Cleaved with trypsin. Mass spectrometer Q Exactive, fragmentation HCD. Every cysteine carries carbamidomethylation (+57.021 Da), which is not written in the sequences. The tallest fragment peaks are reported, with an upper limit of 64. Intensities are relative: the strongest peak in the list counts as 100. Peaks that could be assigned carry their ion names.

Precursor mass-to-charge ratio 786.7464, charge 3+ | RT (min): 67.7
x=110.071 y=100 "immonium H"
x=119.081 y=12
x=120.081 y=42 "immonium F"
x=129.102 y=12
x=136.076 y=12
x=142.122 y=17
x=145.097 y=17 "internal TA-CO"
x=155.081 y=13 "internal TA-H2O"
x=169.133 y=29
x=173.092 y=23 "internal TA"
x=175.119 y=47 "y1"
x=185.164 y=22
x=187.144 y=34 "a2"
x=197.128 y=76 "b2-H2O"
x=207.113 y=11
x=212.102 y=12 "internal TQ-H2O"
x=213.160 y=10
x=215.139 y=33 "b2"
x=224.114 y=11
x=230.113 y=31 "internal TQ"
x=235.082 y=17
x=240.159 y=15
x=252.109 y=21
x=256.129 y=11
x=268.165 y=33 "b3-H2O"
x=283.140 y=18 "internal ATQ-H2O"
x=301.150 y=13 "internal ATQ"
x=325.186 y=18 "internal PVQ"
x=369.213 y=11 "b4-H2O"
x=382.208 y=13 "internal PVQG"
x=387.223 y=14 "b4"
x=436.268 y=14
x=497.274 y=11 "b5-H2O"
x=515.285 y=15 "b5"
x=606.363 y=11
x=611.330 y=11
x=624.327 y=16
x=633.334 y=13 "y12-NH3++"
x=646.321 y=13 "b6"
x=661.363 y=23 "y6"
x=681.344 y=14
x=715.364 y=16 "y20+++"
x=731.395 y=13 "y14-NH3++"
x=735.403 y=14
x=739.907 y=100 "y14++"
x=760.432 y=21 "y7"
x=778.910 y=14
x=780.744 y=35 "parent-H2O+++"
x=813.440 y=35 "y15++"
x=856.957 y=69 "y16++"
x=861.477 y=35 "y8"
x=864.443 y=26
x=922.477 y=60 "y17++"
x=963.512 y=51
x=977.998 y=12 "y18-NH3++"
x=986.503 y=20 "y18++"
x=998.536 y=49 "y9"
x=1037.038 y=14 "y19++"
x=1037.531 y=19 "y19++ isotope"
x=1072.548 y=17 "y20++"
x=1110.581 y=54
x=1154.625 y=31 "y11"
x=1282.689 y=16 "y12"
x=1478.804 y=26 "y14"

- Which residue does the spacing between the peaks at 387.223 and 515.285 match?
  That is a gap of 128.062, so it matches glutamine (Q) (residue mass 128.059).

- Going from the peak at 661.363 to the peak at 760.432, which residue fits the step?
  Gap of 99.069 observed, consistent with residue mass 99.068 for valine (V).

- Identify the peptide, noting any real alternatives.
  LTATQMSFPVQGVHTVAQTVSR
P(correct): 99%